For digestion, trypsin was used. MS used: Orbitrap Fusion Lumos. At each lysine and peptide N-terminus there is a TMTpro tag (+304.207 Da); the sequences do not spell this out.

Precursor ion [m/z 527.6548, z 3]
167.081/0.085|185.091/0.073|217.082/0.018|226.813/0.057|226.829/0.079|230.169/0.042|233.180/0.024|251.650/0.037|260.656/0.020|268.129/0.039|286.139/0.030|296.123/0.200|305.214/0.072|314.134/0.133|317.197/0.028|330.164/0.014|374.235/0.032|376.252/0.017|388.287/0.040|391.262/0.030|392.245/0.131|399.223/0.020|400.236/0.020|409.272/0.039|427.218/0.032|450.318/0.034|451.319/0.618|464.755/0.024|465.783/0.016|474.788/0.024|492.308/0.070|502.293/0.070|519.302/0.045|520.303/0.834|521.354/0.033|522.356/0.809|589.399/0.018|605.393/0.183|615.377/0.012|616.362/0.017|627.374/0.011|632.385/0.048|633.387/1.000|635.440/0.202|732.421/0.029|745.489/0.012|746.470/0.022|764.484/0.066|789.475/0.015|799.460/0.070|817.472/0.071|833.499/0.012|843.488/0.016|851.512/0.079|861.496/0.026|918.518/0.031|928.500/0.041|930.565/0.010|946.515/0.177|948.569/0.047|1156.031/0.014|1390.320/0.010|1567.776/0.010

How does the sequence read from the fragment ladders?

From precursor m/z 527.6548 and charge 3+, the neutral mass comes to 1579.943 Da.

Start at 19.018 (water plus a proton) and follow the y series from the C-terminus:
y1 451.319: +432.301 = K(+304.21)
y2 522.356: +71.037 = A
y3 635.440: +113.084 = L/I
y4 764.484: +129.044 = E
y5 851.512: +87.028 = S
y6 948.569: +97.057 = P
Mass difference, last y ion to MH+: 632.38 = a stretch of undetermined residues

Beginning at a proton (1.007), read the b ions from the N-terminus:
b1 392.245: +391.238 = S with the terminal +304.21
b2 520.303: +128.058 = Q
b3 633.387: +113.084 = L/I
b5 817.472: +184.085 = a gap that fits P + S (order open)
b6 946.515: +129.043 = E
End of the b ladder to MH+ - H2O: 616.42 = a stretch of undetermined residues

The peptide in the match is SQLPSELAK, at 1579.943 Da by calculation. These steps cannot tell L from I.

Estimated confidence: 99%
Matched peaks:
| m/z | ion |
|---|---|
| 633.387 | b3 |
| 520.303 | b2 |
| 522.356 | y2 |
| 451.319 | y1 |
| 635.440 | y3 |
| 296.123 | int(PSE-H2O) |
| 605.393 | a3 |
| 946.515 | b6 |
| 314.134 | int(PSE) |
| 392.245 | b1 |
| 167.081 | int(PS-H2O) |
| 851.512 | y5 |
| 185.091 | int(PS) |
| 305.214 | tag ion |
| 817.472 | b5 |
| 492.308 | a2 |
| 502.293 | b2-H2O |
| 799.460 | b5-H2O |
| 764.484 | y4 |
| 948.569 | y6 |
| 928.500 | b6-H2O |
| 374.235 | y4-NH3++ |
| 427.218 | int(LPSE) |
| 918.518 | a6 |
| 474.788 | y6++ |
| 746.470 | y4-H2O |
| 217.082 | int(SE) |
| 616.362 | b3-NH3 |
| 465.783 | y6-H2O++ |
| 789.475 | a5 |
| 330.164 | int(SEL) |
| 615.377 | b3-H2O |
| 833.499 | y5-H2O |